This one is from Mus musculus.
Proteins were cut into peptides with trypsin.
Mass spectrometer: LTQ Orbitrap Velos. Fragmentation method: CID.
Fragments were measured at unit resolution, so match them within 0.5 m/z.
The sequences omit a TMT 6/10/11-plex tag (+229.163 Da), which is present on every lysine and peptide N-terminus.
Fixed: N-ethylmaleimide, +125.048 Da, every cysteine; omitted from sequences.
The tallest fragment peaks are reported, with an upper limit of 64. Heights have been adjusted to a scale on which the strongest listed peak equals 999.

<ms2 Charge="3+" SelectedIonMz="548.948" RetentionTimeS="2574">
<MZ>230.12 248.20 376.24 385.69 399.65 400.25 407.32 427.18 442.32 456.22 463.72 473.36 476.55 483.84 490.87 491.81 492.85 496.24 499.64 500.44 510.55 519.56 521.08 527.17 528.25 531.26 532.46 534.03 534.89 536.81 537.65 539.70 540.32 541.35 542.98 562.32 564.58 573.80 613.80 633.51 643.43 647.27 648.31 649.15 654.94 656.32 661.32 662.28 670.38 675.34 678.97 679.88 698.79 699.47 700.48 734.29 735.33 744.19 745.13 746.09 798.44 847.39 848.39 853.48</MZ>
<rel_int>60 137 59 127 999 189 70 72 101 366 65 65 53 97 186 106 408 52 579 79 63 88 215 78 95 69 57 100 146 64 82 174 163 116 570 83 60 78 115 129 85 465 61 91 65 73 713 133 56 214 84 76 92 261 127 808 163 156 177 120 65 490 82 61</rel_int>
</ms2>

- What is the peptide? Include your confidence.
  1) NMSVHLSPCFR (0.99)

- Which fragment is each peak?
  - 399.65: b5++
- 456.22: b6++
- 490.87: b7-H2O++
- 492.85: y7++
- 499.64: b7++
- 562.32: b3
- 647.27: y4
- 648.31: y4 iso1
- 661.32: b4
- 734.29: y5
- 735.33: y5 iso1
- 798.44: b5
- 847.39: y6
- 848.39: y6 iso1

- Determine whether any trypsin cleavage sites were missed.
  No site was missed.

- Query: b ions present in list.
  b3, b4, b5, b6 and b7.